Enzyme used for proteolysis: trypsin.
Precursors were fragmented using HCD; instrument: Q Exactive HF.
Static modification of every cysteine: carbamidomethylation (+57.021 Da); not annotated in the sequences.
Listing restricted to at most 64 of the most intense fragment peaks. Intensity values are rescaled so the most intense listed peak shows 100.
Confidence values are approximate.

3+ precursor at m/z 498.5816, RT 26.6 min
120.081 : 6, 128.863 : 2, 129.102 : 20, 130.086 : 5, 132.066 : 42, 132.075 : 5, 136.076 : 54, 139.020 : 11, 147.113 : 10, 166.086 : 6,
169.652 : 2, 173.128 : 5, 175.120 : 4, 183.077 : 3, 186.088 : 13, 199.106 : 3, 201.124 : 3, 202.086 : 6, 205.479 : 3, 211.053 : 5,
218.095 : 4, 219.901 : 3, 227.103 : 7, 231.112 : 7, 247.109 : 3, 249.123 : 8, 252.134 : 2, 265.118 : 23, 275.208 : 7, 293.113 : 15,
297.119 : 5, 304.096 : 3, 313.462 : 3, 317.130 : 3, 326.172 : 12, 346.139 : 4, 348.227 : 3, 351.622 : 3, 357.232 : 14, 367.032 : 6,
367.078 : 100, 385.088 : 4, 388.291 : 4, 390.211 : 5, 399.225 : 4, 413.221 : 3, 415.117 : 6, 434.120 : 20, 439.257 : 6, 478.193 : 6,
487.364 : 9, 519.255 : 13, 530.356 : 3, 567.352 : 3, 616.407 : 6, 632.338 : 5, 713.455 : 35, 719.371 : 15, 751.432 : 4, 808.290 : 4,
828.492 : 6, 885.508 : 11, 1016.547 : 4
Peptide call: YEANMGDPEVLKK (very high)
Modified residues: none
Elemental formula: C65H104N16O22S
Monoisotopic mass: 1492.7232 Da
Error: -0.1 ppm
Matched intensity: 42%
Bonds covered: 10 of 12
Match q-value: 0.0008
Measured neutral mass: 1492.723 Da
Ions assigned: y1-H2O 129.102; y1-NH3 130.086; Imm-Y 136.076; y1 147.113; a2 265.118; y2 275.208; b2 293.113; internal MGD 304.096; internal ANM 317.130; internal PEV 326.172; b3-H2O 346.139; y6-H2O++ 348.227; y6++ 357.232; y3 388.291; internal PEVL 439.257; b4 478.193; y4 487.364; internal PEVLK 567.352; y5 616.407; y6 713.455; y7 828.492; y8 885.508; y9 1016.547